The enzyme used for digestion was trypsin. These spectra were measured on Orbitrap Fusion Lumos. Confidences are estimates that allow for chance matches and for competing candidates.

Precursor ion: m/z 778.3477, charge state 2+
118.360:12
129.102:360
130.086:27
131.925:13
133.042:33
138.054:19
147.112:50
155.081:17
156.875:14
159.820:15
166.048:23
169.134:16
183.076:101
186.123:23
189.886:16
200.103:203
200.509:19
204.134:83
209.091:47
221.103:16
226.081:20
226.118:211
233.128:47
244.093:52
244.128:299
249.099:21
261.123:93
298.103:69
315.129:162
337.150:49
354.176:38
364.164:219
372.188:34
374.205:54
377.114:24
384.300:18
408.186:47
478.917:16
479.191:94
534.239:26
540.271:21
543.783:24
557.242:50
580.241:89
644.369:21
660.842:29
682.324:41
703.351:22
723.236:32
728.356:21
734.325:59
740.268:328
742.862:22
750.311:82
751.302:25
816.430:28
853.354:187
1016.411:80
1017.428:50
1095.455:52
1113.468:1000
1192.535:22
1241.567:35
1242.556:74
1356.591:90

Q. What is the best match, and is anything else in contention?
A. AQDKPYIC[+57.0215]TDC[+57.0215]GK
How sure: 99%
Competing matches: none close

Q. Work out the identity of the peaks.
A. 129.10 (y1-H2O), 130.09 (y1-NH3), 133.04 (Imm-C(cam)), 147.11 (y1), 183.08 (b2-NH3), 186.12 (y2-H2O), 200.10 (b2), 204.13 (y2), 233.13 (int(PY-CO)), 244.09 (int(QD)), 244.13 (int(DK)), 261.12 (int(PY)), 298.10 (b3-NH3), 315.13 (b3), 364.16 (y3), 372.19 (int(QDK)), 374.21 (int(PYI)), 377.11 (int(C[+57.0215]TD)), 479.19 (y4), 534.24 (int(PYIC[+57.0215])), 540.27 (b5), 557.24 (y9 2+), 580.24 (y5), 703.35 (b6), 723.24 (y6-NH3), 734.33 (y12-NH3 2+), 740.27 (y6), 750.31 (int(PYIC[+57.0215]TD)), 816.43 (b7), 853.35 (y7), 1016.41 (y8), 1095.46 (y9-H2O), 1113.47 (y9), 1192.54 (b10), 1241.57 (y10), 1356.59 (y11)

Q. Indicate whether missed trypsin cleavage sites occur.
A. The peptide contains none.

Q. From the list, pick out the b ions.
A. b2, b3, b5, b6, b7 and b10.